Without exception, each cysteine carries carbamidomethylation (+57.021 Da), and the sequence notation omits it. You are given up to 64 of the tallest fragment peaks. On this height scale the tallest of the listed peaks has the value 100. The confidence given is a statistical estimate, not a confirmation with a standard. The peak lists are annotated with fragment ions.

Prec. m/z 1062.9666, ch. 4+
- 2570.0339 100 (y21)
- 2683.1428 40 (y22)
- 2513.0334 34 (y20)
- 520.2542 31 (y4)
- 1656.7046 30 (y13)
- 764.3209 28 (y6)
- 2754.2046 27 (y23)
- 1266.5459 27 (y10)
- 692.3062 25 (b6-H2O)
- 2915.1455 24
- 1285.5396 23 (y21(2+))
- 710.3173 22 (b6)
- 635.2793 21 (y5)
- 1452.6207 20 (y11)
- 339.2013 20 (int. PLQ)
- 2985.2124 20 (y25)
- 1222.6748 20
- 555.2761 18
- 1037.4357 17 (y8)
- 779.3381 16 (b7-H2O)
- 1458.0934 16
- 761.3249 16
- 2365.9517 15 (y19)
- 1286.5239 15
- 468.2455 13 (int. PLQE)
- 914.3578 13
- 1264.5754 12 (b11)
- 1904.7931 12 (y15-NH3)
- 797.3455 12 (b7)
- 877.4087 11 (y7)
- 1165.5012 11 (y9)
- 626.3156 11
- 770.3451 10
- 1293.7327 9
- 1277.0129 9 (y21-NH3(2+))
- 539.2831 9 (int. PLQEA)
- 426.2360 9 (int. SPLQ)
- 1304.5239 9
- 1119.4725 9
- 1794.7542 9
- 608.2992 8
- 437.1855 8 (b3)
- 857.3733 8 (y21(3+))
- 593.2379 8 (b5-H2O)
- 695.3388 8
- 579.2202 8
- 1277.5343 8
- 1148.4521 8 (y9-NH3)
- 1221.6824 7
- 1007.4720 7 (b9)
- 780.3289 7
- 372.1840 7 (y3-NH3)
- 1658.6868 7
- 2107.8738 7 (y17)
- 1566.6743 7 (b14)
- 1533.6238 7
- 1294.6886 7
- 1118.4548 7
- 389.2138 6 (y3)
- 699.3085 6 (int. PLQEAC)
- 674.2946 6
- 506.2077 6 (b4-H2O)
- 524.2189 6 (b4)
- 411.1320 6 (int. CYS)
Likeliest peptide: ICYSSVSPLQEACAIGFEEADQHGFWTQCIEDMQNK (very high, 99%)
PTMs: only the fixed ones; Monoisotopic mass: 4247.8333 Da; Matched intensity: 73%; Bond coverage: 22 of 35; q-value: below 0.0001; From protein: Aminotransferase class I/classII large domain-containing protein (SMACR_04085, A0A8S8ZGY7); Residues: 321-356; Protein's organism: Sordaria macrospora; Observed mass: 4247.837 Da; Order not shown by the fragments: I1-Y3, S5-V6, P8-L9, Q10-E11, A12-C13, A20-H23, G24-F25, Q34-K36

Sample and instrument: Species sampled: Sordaria macrospora. Conditions of this sample: strain: R19027 (wild type); genotype: wild type; genome: PRJNA391581; material: mycelium; time: 7 days; medium: BMM liquid medium; method: trypsin digestion, pH 8. The peptides result from digestion with trypsin.